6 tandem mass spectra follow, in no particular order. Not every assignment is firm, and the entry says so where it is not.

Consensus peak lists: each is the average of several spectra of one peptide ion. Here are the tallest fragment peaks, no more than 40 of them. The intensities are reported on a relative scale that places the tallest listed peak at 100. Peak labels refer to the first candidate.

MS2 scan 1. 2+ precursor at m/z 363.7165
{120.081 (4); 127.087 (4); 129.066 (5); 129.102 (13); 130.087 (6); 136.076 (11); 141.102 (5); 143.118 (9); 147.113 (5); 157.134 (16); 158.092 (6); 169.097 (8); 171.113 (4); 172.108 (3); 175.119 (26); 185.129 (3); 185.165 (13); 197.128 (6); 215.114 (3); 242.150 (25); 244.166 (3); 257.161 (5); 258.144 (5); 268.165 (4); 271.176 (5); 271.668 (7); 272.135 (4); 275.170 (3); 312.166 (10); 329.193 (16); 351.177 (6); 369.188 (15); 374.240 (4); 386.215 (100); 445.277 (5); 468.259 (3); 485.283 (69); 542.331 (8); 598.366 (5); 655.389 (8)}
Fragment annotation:
129.066: b2
143.118: internal-GL-CO
158.092: y1-NH3
171.113: internal-GL
175.119: y1
215.114: y2-NH3
242.150: b3
312.166: y3-NH3
329.193: y3
369.188: y4-NH3
386.215: y4
468.259: y5-NH3
485.283: y5
598.366: y6
655.389: y7
Top hit: AGLVGPGR - near certain, 99%

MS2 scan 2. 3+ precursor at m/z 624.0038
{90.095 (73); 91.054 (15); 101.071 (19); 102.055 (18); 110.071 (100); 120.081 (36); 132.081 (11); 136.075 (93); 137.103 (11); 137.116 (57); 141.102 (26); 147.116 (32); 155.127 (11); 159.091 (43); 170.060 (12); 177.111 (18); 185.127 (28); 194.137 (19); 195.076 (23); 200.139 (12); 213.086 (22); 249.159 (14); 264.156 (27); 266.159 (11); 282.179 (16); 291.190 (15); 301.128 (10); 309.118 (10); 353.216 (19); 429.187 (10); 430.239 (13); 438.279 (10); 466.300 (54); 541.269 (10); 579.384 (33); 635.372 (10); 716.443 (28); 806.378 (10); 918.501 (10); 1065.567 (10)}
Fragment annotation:
101.071: immonium Q
110.071: immonium H
120.081: immonium F
136.075: immonium Y
141.102: a2
282.179: internal-IAP
918.501: b8-NH3
Top hit: APKYIQFSDH[Carbamidomethyl]IIAPR[Carbamidomethyl] - long shot, 30%; or APK[Carbamidomethyl]YIQFSDHIIAPR[Carbamidomethyl] - long shot, 20%; or [Carbamidomethyl]-APKYIQFSDHIIAPR[Carbamidomethyl] - long shot, 5%; or other - toss-up, 45%

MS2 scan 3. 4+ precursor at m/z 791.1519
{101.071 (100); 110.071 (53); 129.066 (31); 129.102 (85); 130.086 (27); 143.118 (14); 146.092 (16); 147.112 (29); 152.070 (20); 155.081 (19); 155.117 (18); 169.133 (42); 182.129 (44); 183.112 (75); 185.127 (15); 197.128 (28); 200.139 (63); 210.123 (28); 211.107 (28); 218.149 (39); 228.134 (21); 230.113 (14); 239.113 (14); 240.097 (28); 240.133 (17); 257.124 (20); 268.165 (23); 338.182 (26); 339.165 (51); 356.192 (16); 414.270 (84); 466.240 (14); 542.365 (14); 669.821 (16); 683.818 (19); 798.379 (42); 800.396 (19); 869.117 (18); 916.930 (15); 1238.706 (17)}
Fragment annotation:
101.071: a1
110.071: immonium H
129.102: y1-H2O
130.086: y1-NH3
147.112: y1
169.133: internal-PV-CO
197.128: internal-PV
200.139: a2
210.123: b2-H2O
211.107: b2-NH3
218.149: y2
228.134: b2
230.113: internal-TQ
257.124: internal-QQ
268.165: internal-PVA
338.182: b3-H2O
339.165: b3-NH3
356.192: b3
414.270: y4
466.240: b4-H2O
542.365: y5
683.818: b11-NH3²⁺
1238.706: y11
Top hit: QVQQPVMDR[Label:13C(6)15N(4)]YQQHGM[Oxidation]APLTQEQKPVAK - toss-up, 50%; or QVQQPVM[Oxidation]DR[Label:13C(6)15N(4)]YQQHGMAPLTQEQKPVAK - long shot, 35%

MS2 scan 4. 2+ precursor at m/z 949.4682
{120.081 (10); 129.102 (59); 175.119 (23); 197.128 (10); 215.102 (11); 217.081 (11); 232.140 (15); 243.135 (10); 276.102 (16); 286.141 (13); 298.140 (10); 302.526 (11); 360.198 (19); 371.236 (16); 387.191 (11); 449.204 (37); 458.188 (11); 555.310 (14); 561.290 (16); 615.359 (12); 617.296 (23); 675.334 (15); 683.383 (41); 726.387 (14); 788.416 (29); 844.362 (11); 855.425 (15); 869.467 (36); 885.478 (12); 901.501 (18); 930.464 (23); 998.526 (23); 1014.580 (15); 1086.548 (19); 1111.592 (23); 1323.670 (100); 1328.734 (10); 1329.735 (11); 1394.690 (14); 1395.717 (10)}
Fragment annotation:
175.119: y1
215.102: b2
298.140: b3-H2O
371.236: y3
683.383: y6
869.467: y7
1111.592: y9
1323.670: y11
1394.690: y12
Top hit: VDTSTAPDIEWPTNPVR - near certain, 99%

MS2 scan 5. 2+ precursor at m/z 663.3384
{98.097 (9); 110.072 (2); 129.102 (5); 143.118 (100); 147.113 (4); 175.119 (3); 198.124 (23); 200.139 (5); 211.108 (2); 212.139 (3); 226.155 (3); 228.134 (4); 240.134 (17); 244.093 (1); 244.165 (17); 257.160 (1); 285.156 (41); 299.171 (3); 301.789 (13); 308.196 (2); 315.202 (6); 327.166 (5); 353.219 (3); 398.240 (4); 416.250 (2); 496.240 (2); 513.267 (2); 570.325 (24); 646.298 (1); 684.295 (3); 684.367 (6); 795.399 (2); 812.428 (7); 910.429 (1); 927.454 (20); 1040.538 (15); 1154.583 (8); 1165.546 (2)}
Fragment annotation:
129.102: y1-H2O
147.113: y1
226.155: y2-H2O
244.165: y2
315.202: y3
327.166: internal-PGTA
398.240: y4-H2O
416.250: y4
496.240: b4-H2O
570.325: y6
684.367: y7
795.399: y8-NH3
812.428: y8
910.429: b8
927.454: y9
1040.538: y10
1154.583: y11
Top hit: [Carboxymethyl]-LNIDQNPGTAPK - near certain, 99%

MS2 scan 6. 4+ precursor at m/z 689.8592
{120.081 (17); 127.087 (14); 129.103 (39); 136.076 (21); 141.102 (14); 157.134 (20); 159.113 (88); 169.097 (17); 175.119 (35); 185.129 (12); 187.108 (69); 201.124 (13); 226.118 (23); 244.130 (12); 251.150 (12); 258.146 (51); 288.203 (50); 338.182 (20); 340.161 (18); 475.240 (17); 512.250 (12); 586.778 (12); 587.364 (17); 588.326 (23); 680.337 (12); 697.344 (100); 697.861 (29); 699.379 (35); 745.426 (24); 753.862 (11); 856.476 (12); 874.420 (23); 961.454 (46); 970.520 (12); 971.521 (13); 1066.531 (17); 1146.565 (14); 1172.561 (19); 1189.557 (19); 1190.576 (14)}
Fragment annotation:
136.076: immonium Y
157.134: internal-AL-CO
159.113: a2
169.097: b2-H2O
175.119: y1
185.129: internal-AL
187.108: b2
201.124: internal-LS
226.118: internal-PAG
244.130: internal-SGV
251.150: internal-LH
258.146: b3
338.182: y2
340.161: internal-PAGN
475.240: y3
512.250: internal-PAGNTA
588.326: y4
874.420: y7
961.454: y8
970.520: b21²⁺
1146.565: y10
Top hit: SVALSGVPAGNTALC[Carbamidomethyl]IVGKSGNDLHYR - very likely, 90%

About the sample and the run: Sample from Escherichia coli. The peptide ions were fragmented by HCD.